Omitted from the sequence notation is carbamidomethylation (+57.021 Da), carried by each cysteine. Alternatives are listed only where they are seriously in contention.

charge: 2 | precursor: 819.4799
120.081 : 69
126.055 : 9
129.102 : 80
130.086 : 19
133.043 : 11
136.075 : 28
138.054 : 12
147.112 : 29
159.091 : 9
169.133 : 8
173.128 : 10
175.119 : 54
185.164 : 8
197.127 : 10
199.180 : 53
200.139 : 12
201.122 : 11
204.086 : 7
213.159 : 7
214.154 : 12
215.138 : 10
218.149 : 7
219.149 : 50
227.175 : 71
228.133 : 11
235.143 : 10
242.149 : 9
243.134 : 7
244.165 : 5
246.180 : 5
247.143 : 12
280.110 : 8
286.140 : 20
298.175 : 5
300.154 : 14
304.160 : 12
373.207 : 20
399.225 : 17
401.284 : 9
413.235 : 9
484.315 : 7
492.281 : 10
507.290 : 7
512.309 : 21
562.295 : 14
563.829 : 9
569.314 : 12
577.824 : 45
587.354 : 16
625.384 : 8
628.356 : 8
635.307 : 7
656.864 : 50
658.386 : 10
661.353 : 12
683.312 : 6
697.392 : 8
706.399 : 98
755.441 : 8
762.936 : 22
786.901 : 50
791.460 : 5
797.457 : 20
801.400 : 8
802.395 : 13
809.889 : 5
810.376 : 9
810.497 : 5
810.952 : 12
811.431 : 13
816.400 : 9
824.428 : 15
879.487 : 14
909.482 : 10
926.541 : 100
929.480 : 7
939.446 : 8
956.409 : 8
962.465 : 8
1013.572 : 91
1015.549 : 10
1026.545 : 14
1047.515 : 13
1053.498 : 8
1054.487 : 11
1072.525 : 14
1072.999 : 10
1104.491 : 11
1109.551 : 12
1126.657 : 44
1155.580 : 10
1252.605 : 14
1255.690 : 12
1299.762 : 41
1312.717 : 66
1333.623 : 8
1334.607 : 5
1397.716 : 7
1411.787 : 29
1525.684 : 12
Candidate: LLVGELSPNKGELIR (99%)
Modified residues: none
Calculated mass: 1636.9512 Da
Matched intensity: 47%
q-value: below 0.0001
Protein: ATP-binding cassette sub-family F member 1 (A0A7M7PZ73)
Protein positions: 445-459
Order not shown by the fragments: P8-K10, G11-E12
Marked peaks: int LS-CO at 173.128, y1 at 175.119, int LV-CO at 185.164, a2 at 199.180, int LS at 201.122, int LV at 213.159, int EL-CO at 215.138, b2 at 227.175, int EL at 243.134, int VGE at 286.140, int LSP at 298.175, int GEL at 300.154, int LVGE at 399.225, y3 at 401.284, a5 at 484.315, y9²⁺ at 507.290, b5 at 512.309, y10²⁺ at 563.829, y5 at 587.354, b6 at 625.384, y11²⁺ at 628.356, y12²⁺ at 656.864, y13-H2O²⁺ at 697.392, y13²⁺ at 706.399, y14²⁺ at 762.936, b8-H2O at 791.460, y8 at 926.541, y9 at 1013.572, y10 at 1126.657, y11 at 1255.690, y12 at 1312.717, y13 at 1411.787

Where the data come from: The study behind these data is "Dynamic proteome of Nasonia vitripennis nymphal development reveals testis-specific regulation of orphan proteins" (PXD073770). Derived from Nasonia vitripennis. The digest was prepared with trypsin. Source instrument: Q Exactive HF.